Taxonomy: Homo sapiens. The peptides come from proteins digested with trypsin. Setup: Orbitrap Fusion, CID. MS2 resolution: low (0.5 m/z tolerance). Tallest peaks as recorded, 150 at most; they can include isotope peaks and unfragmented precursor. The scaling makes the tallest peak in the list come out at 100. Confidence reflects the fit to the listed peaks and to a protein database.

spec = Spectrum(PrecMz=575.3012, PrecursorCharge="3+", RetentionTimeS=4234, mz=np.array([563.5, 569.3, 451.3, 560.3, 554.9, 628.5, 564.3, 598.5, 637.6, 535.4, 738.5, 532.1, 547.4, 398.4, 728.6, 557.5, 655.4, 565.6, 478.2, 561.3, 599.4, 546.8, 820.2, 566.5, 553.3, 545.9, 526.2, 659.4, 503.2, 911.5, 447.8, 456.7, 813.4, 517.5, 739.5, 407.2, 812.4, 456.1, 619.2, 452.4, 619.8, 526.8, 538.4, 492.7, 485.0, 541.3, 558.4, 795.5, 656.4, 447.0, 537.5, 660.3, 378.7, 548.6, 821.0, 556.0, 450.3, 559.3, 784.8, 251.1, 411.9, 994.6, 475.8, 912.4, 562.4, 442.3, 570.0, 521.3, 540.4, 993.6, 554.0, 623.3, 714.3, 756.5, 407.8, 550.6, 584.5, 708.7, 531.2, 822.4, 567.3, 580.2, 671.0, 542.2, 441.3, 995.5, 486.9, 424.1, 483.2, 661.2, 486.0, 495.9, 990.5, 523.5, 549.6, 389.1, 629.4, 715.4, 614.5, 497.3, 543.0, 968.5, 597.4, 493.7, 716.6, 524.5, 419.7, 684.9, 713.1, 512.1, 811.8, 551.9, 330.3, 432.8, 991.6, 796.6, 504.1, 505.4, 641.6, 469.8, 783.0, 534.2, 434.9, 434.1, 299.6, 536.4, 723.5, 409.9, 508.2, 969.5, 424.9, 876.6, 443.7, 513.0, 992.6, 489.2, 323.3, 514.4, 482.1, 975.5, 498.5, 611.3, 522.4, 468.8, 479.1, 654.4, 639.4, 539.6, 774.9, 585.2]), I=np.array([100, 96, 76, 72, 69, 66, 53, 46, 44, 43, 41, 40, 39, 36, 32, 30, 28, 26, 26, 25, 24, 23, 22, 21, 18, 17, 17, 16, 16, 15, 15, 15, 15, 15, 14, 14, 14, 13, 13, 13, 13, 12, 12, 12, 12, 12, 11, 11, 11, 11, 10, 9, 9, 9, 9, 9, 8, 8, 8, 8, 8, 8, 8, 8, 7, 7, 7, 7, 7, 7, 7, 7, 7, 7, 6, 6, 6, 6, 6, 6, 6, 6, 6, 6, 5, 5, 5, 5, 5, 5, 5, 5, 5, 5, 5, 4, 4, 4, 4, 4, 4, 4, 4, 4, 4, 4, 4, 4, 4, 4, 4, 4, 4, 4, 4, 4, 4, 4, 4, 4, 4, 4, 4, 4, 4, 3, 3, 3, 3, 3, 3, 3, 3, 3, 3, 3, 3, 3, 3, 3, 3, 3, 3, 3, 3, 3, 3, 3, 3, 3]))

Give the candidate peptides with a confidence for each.
LHDSSGSQVGTGFK(+304.21) (0.99)

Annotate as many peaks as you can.
251.1 = b2 | 407.2 = b8^2+ or y5^2+ | 451.3 = y1 | 452.4 = y1 isotope | 485.0 = b10^2+ | 535.4 = b11^2+ | 554.9 = b12-18^2+ | 569.3 = parent-18^3+ | 598.5 = y2 | 599.4 = y2 isotope | 637.6 = b13^2+ | 655.4 = y3 | 656.4 = y3 isotope | 756.5 = y4 | 812.4 = b8 | 813.4 = y5 | 911.5 = b9 | 912.4 = b9 isotope | 968.5 = b10 | 969.5 = b10 isotope

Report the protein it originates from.
E3 SUMO-protein ligase RanBP2 (RANBP2, P49792), residues 1829 to 1842.

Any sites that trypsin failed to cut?
Missed cleavages: none.

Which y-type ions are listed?
y1, y2, y3, y4 and y5.

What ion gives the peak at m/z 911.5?
At m/z 911.5 the ion is b9, which denotes the first 9 residues (LHDSSGSQV), charge 1+.